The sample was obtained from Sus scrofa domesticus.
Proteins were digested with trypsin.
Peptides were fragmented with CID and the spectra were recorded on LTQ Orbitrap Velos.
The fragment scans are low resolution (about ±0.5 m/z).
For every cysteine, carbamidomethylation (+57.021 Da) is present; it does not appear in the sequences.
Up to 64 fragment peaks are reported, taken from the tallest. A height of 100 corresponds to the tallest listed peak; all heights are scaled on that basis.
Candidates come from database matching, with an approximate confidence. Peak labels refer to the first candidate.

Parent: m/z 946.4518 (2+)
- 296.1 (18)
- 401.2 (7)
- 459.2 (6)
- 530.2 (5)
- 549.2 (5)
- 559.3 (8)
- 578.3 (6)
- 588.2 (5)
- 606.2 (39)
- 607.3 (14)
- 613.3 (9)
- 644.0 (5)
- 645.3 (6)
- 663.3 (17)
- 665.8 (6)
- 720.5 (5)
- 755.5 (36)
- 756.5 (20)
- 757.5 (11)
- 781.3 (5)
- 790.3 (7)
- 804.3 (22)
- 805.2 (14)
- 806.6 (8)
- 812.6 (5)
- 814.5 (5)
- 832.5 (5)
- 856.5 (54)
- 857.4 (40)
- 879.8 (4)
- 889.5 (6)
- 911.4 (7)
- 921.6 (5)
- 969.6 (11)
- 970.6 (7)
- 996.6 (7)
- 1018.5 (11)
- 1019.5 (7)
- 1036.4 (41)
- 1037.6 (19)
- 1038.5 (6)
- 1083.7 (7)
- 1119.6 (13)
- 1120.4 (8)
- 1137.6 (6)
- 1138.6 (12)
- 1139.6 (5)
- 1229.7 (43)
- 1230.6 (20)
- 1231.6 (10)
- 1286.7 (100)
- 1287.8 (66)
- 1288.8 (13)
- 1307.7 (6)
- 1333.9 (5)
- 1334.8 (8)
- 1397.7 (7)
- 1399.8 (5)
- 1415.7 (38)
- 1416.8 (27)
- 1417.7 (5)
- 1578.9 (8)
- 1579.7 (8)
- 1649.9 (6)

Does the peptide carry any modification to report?
No, none to report.

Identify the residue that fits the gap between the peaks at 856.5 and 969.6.
The two peaks differ by 113.1; this matches leucine or isoleucine (L/I), residue mass 113.1.

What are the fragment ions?
y5 559.3, y7 755.5, y8 856.5, y9 969.6, y11 1229.7, y12 1286.7, y12++ 644.0, y13 1415.7, y14 1578.9, b5 606.2, b6 663.3, b9 1036.4, b10 1137.6, b12 1333.9, y13-H2O 1397.7, b3-H2O 296.1, b4-H2O 459.2, b5-H2O 588.2, b6-H2O 645.3, b9-H2O 1018.5, b10-H2O 1119.6, a5 578.3, b5 isotope 607.3, y7 isotope 756.5, y9 isotope 970.6, b9-H2O isotope 1019.5, b9 isotope 1037.6, b10-H2O isotope 1120.4, y11 isotope 1230.6, y12 isotope 1287.8, y13 isotope 1416.8, y14 isotope 1579.7

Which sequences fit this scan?
DPTYEGPYITPVGEEPK
Match probability: 0.99